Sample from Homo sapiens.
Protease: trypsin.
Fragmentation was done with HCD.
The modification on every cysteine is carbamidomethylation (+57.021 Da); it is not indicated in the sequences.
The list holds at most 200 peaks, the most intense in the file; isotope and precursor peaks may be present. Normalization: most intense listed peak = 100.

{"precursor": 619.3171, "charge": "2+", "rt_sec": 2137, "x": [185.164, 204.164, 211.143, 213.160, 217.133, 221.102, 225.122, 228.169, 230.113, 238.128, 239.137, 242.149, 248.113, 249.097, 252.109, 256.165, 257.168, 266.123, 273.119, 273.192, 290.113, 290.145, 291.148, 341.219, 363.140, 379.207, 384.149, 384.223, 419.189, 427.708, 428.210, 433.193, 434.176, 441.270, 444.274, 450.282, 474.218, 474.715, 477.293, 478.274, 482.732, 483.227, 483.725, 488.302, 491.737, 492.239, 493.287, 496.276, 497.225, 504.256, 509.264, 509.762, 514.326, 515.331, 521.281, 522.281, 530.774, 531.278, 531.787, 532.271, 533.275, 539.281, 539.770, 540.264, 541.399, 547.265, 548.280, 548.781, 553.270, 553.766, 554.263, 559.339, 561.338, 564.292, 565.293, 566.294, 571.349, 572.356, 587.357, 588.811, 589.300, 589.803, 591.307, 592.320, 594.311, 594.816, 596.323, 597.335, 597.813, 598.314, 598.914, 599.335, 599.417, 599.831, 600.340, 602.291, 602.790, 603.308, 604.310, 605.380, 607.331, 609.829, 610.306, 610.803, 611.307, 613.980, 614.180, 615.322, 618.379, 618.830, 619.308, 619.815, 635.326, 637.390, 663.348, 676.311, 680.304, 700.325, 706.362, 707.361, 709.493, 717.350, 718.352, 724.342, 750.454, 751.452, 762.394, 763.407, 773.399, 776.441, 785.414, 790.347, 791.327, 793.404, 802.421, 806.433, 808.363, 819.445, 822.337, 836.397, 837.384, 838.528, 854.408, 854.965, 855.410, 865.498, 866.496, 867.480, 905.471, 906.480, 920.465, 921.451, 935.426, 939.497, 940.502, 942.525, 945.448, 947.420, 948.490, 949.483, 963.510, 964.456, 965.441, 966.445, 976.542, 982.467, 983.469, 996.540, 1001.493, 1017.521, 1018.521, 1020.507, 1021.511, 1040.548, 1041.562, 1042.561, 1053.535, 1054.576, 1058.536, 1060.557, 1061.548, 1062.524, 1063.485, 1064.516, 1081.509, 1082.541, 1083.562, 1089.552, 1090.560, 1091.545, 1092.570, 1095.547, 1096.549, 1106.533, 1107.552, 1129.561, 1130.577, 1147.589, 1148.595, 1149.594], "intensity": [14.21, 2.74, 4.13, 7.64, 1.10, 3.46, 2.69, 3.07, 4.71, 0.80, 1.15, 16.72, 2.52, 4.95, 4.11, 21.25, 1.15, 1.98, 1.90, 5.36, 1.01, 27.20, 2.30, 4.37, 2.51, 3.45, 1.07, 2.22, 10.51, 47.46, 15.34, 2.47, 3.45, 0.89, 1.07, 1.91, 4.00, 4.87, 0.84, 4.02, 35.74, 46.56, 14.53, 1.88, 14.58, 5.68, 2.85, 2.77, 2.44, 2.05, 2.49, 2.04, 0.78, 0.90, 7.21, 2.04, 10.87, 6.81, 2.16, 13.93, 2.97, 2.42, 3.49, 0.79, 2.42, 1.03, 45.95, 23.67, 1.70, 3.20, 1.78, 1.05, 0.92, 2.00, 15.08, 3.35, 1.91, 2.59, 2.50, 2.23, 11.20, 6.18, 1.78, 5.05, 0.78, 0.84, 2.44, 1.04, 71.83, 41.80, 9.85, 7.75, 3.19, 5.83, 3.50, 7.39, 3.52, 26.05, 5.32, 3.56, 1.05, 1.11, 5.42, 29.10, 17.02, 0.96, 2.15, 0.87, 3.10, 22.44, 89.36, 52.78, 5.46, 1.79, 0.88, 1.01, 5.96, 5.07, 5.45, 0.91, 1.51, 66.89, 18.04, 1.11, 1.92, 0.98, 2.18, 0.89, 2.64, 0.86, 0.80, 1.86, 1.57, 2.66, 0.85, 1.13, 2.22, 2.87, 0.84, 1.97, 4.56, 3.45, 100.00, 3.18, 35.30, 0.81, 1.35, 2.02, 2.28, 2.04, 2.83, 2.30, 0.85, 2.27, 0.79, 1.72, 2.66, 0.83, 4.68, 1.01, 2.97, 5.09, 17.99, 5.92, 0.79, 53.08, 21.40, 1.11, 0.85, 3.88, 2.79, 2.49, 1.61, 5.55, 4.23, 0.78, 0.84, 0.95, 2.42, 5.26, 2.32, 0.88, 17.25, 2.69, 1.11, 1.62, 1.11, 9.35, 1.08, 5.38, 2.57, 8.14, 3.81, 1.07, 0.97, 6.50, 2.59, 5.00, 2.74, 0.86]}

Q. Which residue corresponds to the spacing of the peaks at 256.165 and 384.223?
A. A residue mass of 128.059, that of glutamine (Q), matches the observed gap of 128.058.

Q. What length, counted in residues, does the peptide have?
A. 10 residues.

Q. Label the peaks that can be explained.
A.
- a2, 228.169
- internal-QH-CO, 238.128
- internal-IQ, 242.149
- internal-HN, 252.109
- b2, 256.165
- b2 iso1, 257.168
- internal-QH, 266.123
- y2-NH3, 273.119
- y2, 290.145
- y2 iso1, 291.148
- internal-IQH, 379.207
- b3, 384.223
- y3, 419.189
- y7^2+, 427.708
- internal-NALE, 428.210
- y8-H2O^2+, 482.732
- y8-NH3^2+, 483.227
- y8-NH3^2+ iso1, 483.725
- y8^2+, 491.737
- y8^2+ iso1, 492.239
- a4, 493.287
- b4-NH3, 504.256
- b4, 521.281
- b4 iso1, 522.281
- y4, 532.271
- y4 iso1, 533.275
- y9-NH3^2+, 539.770
- y9^2+, 548.280
- y9^2+ iso1, 548.781
- y5, 603.308
- y5 iso1, 604.310
- a5, 607.331
- parent-H2O^2+, 610.306
- parent-NH3^2+, 610.803
- parent-NH3^2+ iso1, 611.307
- b5, 635.326
- y6-NH3, 700.325
- b6, 706.362
- b6 iso1, 707.361
- y6, 717.350
- y6 iso1, 718.352
- b7-NH3, 802.421
- b7, 819.445
- y7-H2O, 836.397
- y7-NH3, 837.384
- y7, 854.408
- y7 iso1, 855.410
- b8, 948.490
- y8-H2O, 964.456
- y8-NH3, 965.441
- y8-NH3 iso1, 966.445
- y8, 982.467
- y8 iso1, 983.469
- y9, 1095.547
- y9 iso1, 1096.549

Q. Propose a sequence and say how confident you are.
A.
  [Carbamyl]-VIQHNALEDR | 99%

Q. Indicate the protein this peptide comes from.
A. Dynamin-like GTPase OPA1, mitochondrial (OPA1, O60313), residues 724 to 733.

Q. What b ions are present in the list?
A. b2, b3, b4, b5, b6, b7 and b8.

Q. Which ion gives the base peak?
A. m/z 854.408 is assigned as y7, that is, the last 7 residues (HNALEDR), charge 1+.

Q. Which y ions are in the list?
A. y2, y3, y4, y5, y6, y7, y8 and y9.